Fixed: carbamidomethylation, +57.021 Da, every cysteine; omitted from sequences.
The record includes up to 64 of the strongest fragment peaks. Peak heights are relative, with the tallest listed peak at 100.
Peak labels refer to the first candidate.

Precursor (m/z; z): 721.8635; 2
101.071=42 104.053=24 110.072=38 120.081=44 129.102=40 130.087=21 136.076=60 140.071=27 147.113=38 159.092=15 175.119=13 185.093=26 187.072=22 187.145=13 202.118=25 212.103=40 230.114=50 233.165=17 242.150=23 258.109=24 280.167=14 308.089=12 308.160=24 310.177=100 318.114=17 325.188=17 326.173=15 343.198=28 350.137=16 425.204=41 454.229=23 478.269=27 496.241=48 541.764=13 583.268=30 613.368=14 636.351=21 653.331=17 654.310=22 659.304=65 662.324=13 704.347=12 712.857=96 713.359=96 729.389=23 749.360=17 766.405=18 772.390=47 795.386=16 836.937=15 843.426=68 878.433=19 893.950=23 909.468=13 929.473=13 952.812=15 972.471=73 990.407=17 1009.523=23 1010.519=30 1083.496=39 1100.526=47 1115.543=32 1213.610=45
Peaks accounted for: 147.113 y1, 310.177 y2, 425.204 y3, 496.241 y4, 659.304 y5, 772.390 y6, 843.426 y7, 972.471 y8, 1100.526 y9, 1213.610 y10, 230.114 b2, 343.198 b3, 129.102 y1-H2O, 130.087 y1-NH3, 1083.496 y9-NH3, 541.764 y9-H2O++, 212.103 b2-H2O, 325.188 b3-H2O, 326.173 b3-NH3, 454.229 b4-NH3, 583.268 b5-NH3, 653.331 b6-H2O, 654.310 b6-NH3, 766.405 b7-H2O, 929.473 b8-H2O, 1115.543 b10-H2O, 101.071 a1, 202.118 a2, 712.857 prec-H2O++, 187.072 int. AD, 242.150 int. LQ, 258.109 int. QE, 350.137 int. YAD, 136.076 Y immonium, 713.359 prec-H2O++ iso1
Proposed peptides:
1) QTLQEALYADYK (very high, 99%)
Modifications: none | Molecular formula: C65H99N15O22 | Calculated monoisotopic mass: 1441.7089 Da | Precursor error: +2.5 ppm | Cleavages seen: 10 of 11 | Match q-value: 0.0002 | Protein match: Secreted salivary gland peptide, putative (IscW_ISCW015733, B7P446) | Species: Ixodes scapularis | Order not shown by the fragments: Q1-T2

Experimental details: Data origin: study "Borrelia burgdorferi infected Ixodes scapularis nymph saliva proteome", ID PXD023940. The study identifies saliva proteins secreted by Ixodes scapularis nymph ticks, uninfected or infected with Borrelia burgdorferi, to find candidates linked to Lyme disease transmission. Saliva was collected non-invasively from unfed nymphs, from nymphs fed on rabbits every 12 h through 72 h, and from replete-fed nymphs. Each time point was analysed by LC-MS/MS in triplicate. Conditions of this sample: organism: Ixodes scapularis; material: saliva. Peptides were generated by digestion with trypsin. Data acquired on Q Exactive.